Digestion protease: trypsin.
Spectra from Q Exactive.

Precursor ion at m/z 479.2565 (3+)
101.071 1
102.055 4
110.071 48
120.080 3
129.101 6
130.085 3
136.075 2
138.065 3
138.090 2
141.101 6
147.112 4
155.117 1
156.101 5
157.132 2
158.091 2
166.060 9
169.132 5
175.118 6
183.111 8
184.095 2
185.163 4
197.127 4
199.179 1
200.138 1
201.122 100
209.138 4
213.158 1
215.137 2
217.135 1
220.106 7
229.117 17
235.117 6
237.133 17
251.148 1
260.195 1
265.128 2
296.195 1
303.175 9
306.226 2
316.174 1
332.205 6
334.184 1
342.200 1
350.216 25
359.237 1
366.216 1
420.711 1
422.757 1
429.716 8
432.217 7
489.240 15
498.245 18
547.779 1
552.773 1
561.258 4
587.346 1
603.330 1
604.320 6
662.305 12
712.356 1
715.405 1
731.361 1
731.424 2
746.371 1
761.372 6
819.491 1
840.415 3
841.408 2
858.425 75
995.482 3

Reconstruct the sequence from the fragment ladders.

The precursor at m/z 479.2565 with charge 3+ has a neutral mass of 1434.748 Da.

Reading from the C-terminal end, the y series starts at water plus a proton (19.018):
y1 175.118: +156.100 = R
y ion 303.175: +128.057 = possibly Q, or A + G (order not shown)
y ion 432.217: +129.042 = E
y ion 561.258: +129.041 = E
y ion 662.305: +101.047 = T
y ion 761.372: +99.067 = V
y ion 858.425: +97.053 = P
y ion 995.482: +137.057 = H
Beyond the last y ion, up to the whole peptide (MH+): 440.27 = an open gap

Reading the b ions from the N-terminus, with a proton (1.007) as the start:
b2 229.117: +228.110 = possibly D + L/I, or E + V, or M + P (order not shown)
b3 342.200: +113.083 = L/I

Between the cleavages of b 342.200 and y 995.482, by the precursor mass: 99.08 = V

So far the sequence reads {228.110}LVHPVTEE{128.057}R, with masses in place of the unread parts. L is written for L/I.

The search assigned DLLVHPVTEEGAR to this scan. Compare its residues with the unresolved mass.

228.110: DL, 228.111 by calculation
128.057: GA, 128.059 by calculation
Whole peptide: calculated 1434.747 Da, measured 1434.748.

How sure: 0.99
Peaks accounted for: 201.12: a2, 858.43: y8, 110.07: Imm-H, 350.22: int(LVH), 498.25: y9^2, 237.13: int(VH), 229.12: b2, 489.24: y9-18^2, 662.31: y6, 303.18: y3, 429.72: y8^2, 432.22: y4, 175.12: y1, 761.37: y7, 604.32: y11^2, 235.12: int(HP), 169.13: int(PV-28), 561.26: y5, 185.16: int(LV-28), 102.06: Imm-E, 209.14: int(VH-28), 197.13: int(PV), 995.48: y9, 840.42: y8-18, 158.09: y1-17, 342.20: b3, 547.78: y10^2, 420.71: y8-18^2, 213.16: int(LV), 334.18: int(VHP)